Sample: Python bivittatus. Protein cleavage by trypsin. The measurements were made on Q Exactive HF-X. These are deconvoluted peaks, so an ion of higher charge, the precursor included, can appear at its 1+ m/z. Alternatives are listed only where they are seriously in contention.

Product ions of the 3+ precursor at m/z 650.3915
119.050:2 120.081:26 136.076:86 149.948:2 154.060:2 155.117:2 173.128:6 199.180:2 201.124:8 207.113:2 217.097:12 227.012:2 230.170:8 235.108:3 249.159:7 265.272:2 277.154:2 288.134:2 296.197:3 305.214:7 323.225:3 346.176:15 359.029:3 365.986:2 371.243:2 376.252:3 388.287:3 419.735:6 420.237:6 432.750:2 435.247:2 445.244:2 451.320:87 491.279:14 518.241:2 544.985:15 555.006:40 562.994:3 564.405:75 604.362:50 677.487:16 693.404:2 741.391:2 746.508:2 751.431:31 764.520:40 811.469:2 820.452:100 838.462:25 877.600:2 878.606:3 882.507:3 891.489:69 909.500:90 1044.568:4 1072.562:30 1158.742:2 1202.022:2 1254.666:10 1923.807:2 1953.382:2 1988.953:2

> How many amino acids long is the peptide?
It has 12 residues.

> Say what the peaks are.
120.081,immonium F
136.076,immonium Y
173.128,int IS-CO
201.124,int IS
207.113,int FS-CO
217.097,int FS-H2O
235.108,int FS
249.159,int YI-CO
277.154,int YI
305.214,cleaved tag
376.252,b1
451.320,y1
491.279,b2
564.405,y2
604.362,b3
677.487,y3
746.508,y4-H2O
751.431,b4
764.520,y4
820.452,b5-H2O
838.462,b5
877.600,y5
891.489,b6-H2O
909.500,b6
1044.568,a7
1072.562,b7
1254.666,b9-H2O

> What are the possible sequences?
(tmtpro)-ADIFSAYISLLK(tmtpro)
Certainty: 0.99

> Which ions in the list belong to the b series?
b1, b2, b3, b4, b5, b6 and b7.

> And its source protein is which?
Cullin-associated NEDD8-dissociated protein 1-like (LOC103051252, A0A9F5MQ10), residues 393 to 404.

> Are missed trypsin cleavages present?
None.

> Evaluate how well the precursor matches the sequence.
The error is -0.2 ppm relative to the theoretical m/z of 650.3916.